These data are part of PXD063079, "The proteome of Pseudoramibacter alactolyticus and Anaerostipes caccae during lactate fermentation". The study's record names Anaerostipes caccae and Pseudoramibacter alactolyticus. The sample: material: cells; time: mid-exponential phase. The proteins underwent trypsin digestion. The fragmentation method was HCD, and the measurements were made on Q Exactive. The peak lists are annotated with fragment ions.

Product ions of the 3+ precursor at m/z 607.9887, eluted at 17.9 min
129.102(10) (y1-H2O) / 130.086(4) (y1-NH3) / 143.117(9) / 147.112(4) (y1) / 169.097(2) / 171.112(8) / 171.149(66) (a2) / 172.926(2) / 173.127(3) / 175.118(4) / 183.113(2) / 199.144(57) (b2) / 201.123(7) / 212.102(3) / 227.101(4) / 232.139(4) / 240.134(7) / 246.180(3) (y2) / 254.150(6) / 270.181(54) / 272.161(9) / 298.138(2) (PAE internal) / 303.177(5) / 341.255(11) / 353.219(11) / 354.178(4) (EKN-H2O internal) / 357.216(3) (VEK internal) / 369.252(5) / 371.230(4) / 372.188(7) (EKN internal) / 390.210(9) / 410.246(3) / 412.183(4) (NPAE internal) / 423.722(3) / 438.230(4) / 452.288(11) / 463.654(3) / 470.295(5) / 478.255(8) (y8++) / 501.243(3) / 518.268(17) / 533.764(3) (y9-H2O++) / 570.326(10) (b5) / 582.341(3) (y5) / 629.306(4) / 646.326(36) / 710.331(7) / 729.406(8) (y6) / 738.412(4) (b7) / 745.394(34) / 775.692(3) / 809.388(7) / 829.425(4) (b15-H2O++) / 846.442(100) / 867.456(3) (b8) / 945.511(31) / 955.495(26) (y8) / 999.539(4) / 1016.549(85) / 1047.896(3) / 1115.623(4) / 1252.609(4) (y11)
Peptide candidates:
#1 VVEKNPAEPEFHQAVK, 0.99
PTMs: none
Theoretical neutral mass: 1820.9421 Da
Precursor error: +1.2 ppm
Matched intensity: 31%
Backbone bonds with an ion: 8 of 15
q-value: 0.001
From protein: Glutamate dehydrogenase (HMP0721_0785, E6MFM4)
Position in protein: 11-26
Protein's organism: Pseudoramibacter alactolyticus
Measured neutral mass: 1820.944 Da
Order not shown by the fragments: E3-N5, P6-A7, P9-E10, H12-A14